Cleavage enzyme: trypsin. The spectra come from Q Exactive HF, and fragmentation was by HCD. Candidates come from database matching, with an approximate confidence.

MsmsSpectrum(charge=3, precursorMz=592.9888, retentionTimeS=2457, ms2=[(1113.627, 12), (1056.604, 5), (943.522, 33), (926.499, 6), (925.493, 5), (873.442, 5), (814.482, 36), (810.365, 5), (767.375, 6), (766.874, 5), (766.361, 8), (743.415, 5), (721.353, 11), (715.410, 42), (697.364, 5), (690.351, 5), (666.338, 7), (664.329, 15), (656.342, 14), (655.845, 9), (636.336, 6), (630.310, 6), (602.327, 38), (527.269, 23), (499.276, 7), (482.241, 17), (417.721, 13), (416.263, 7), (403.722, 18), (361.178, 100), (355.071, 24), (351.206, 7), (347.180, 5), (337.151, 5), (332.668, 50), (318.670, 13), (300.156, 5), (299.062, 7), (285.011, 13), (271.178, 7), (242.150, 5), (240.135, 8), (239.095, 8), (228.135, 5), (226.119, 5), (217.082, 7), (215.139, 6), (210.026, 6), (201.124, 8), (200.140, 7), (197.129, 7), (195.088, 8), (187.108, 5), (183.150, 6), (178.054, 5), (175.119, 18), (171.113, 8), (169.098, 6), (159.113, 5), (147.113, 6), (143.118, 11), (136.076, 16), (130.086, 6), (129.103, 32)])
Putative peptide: RNNAAHGIEVIGEQLR 0.99
Modifications: none; Formula: C74H125N27O24; Share of listed intensity explained: 59%; Backbone bonds with an ion: 9 of 15
Fragment matches:
143.118 → internal GI-CO
171.113 → internal GI
175.119 → y1
195.088 → internal HG
242.150 → internal QL
271.178 → y2-NH3
300.156 → internal GIE
332.668 → b6^2
361.178 → b7^2
416.263 → y3
417.721 → b8^2
482.241 → b9^2
499.276 → a5
527.269 → b5
602.327 → y5
636.336 → a6
664.329 → b6
715.410 → y6
721.353 → b7
814.482 → y7
926.499 → y8-NH3
943.522 → y8
1056.604 → y9
1113.627 → y10